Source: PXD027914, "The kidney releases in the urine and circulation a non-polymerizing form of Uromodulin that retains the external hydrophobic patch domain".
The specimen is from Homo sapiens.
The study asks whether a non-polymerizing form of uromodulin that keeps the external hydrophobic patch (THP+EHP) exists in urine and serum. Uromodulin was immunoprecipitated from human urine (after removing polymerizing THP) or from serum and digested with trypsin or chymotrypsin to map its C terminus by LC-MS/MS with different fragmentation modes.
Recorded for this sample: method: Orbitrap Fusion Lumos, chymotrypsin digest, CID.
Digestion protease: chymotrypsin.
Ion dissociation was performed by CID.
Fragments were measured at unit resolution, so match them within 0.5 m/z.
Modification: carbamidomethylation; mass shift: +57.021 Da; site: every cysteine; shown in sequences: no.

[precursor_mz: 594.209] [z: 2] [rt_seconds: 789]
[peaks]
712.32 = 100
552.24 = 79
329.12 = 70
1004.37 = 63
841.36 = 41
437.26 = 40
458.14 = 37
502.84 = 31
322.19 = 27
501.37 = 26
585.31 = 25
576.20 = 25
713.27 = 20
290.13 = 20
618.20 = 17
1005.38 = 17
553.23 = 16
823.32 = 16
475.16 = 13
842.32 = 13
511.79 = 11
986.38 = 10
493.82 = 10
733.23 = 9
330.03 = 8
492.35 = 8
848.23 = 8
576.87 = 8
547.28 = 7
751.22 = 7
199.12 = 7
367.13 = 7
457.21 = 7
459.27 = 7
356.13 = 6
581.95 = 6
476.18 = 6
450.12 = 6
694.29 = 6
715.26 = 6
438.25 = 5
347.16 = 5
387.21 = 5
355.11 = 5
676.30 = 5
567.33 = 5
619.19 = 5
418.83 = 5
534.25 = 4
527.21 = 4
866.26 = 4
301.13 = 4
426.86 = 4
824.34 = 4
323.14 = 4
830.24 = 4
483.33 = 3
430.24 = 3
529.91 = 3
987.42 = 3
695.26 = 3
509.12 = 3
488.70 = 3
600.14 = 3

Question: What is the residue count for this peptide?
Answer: 9 residues long.

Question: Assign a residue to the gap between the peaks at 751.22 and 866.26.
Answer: The gap comes to 115.04. The residue that fits is aspartate (D), residue mass 115.03.

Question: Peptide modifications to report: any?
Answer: No.

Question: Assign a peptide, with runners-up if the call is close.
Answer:
  EGCECDDRF [0.99]

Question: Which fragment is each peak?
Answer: 322.19 (y2) | 329.12 (b3-H2O) | 347.16 (b3) | 437.26 (y3) | 438.25 (y3+i) | 458.14 (b4-H2O) | 459.27 (b4-H2O+i) | 476.18 (b4) | 492.35 (y7-H2O²⁺) | 501.37 (y7²⁺) | 511.79 (b8²⁺) | 529.91 (y8²⁺) | 534.25 (y4-H2O) | 552.24 (y4) | 553.23 (y4+i) | 585.31 (precursor-H2O²⁺) | 618.20 (b5-H2O) | 619.19 (b5-H2O+i) | 694.29 (y5-H2O) | 712.32 (y5) | 713.27 (y5+i) | 733.23 (b6-H2O) | 751.22 (b6) | 823.32 (y6-H2O) | 841.36 (y6) | 842.32 (y6+i) | 848.23 (b7-H2O) | 866.26 (b7) | 1004.37 (b8-H2O)